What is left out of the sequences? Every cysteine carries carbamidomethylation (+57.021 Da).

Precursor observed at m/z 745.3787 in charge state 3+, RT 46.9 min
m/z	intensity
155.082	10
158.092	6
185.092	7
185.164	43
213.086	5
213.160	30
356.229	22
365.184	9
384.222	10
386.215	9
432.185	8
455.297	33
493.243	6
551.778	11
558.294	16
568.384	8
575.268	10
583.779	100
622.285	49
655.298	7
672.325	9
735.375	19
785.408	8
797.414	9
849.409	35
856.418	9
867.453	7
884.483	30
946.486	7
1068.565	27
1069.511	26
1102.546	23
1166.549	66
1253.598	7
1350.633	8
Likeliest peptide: VLK(gg)ISNDPSPGYNIEQM(ox)AK
Assignment confidence: almost certain
Next best: none
PTMs: a diglycine remnant of ubiquitin on K3 and oxidation on M17; Formula: C96H156N26O33S; Calculated mass: 2233.1049 Da; Matched intensity: 82%; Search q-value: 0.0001; Organism: Mus musculus; Observed mass: 2233.114 Da
Fragment assignments: 365.184 -> y(3); 493.243 -> y(4); 622.285 -> y(5); 735.375 -> y(6); 849.409 -> y(7); 1166.549 -> y(10); 583.779 -> y(10)++; 1350.633 -> y(12); 213.160 -> b(2); 455.297 -> b(3); 568.384 -> b(4); 884.483 -> b(7); 1068.565 -> b(9); 1102.546 -> y(10)-CH4SO; 551.778 -> y(10)-CH4SO++; 575.268 -> y(10)-NH3++; 867.453 -> b(7)-NH3; 185.164 -> a(2); 155.082 -> internal PG; 185.092 -> internal PS; 213.086 -> internal DP; 356.229 -> internal LK(gg); 432.185 -> internal PGYN

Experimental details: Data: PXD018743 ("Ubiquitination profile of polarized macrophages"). Sample from Mus musculus. The study profiles protein ubiquitination in mouse macrophages polarized by different stimuli. Macrophages treated with PBS (control), LPS (pro-inflammatory) or IL-4 (alternative stimulation) were subjected to ubiquitin-remnant (K-ε-GG) peptide enrichment and label-free LC-MS/MS, one run per condition. Experimental condition: material: macrophages; treatment: vehicle (PBS); extract: K-ε-GG ubiquitin remnant peptide enrichment. The digest was prepared with trypsin. Fragmentation: HCD; instrument: Q Exactive.